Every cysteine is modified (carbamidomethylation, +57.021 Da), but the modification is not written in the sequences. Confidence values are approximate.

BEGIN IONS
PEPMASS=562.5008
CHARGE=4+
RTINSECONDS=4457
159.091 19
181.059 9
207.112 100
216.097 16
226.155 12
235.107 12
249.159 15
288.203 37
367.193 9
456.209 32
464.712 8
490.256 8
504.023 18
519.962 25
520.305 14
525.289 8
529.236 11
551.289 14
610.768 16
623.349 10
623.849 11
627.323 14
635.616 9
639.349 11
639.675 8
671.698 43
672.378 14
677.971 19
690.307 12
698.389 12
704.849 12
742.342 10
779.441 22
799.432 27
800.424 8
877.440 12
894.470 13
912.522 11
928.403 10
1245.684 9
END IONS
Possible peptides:
1. SQQERDPWYEWDHSDLR (near certain)
Molecular formula: C98H135N29O33 | Theoretical neutral mass: 2245.9777 Da | Intensity explained: 28% | Backbone bonds with an ion: 8 of 16 | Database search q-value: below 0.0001 | Protein: NADH dehydrogenase [ubiquinone] 1 beta subcomplex subunit 8, mitochondrial (Ndufb8, A0A8C2LC04) | Protein positions: 82-98 | Protein's organism: Cricetulus griseus | Order not shown by the fragments: S1-Q2, Q3-W8, S14-D15, L16-R17
Annotation: [(159.091, "imm. W"), (216.097, "b2"), (288.203, "y2"), (456.209, "y7-NH3²⁺"), (464.712, "y7²⁺"), (490.256, "y4"), (529.236, "y8²⁺"), (610.768, "y9²⁺"), (627.323, "y5"), (677.971, "y15³⁺"), (742.342, "y6")]

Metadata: Sample from Cricetulus griseus. The sample: strain: CHO-K1 (monoclonal antibody producing); material: cells; medium: SFM-II; treatment: 37 °C (no shift). Digestion enzyme: trypsin. Mass spectrometer Orbitrap Eclipse, fragmentation HCD.